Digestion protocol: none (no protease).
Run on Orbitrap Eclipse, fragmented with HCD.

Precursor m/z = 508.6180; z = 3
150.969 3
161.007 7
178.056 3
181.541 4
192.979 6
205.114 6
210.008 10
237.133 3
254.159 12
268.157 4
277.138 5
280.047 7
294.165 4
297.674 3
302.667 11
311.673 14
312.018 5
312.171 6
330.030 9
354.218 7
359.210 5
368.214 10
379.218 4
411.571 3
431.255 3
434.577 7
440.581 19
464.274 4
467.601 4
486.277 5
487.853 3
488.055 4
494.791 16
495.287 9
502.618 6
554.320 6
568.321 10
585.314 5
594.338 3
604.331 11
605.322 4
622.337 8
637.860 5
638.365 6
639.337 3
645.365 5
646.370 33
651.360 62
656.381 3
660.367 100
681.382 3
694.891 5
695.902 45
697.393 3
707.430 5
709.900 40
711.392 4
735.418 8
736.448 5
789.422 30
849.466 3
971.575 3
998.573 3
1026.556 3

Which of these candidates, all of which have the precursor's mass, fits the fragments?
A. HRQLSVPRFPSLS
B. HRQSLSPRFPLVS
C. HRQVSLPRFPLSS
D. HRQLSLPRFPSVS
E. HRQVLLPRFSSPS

D, namely HRQLSLPRFPSVS.

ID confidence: 99%
Fragment ions: 205.114 = y2 | 254.159 = internal-PR | 268.157 = b4++ | 277.138 = b2-NH3 | 294.165 = b2 | 302.667 = b5-H2O++ | 311.673 = b5++ | 359.210 = b6-H2O++ | 368.214 = b6++ | 486.277 = b8-NH3++ | 494.791 = b8++ | 502.618 = prec-H2O+++ | 568.321 = b9++ | 585.314 = internal-PRFPS | 604.331 = b5-H2O | 622.337 = b5 | 651.360 = b11-H2O++ | 660.367 = b11++ | 707.430 = a6 | 709.900 = b12++ | 735.418 = b6 | 789.422 = y7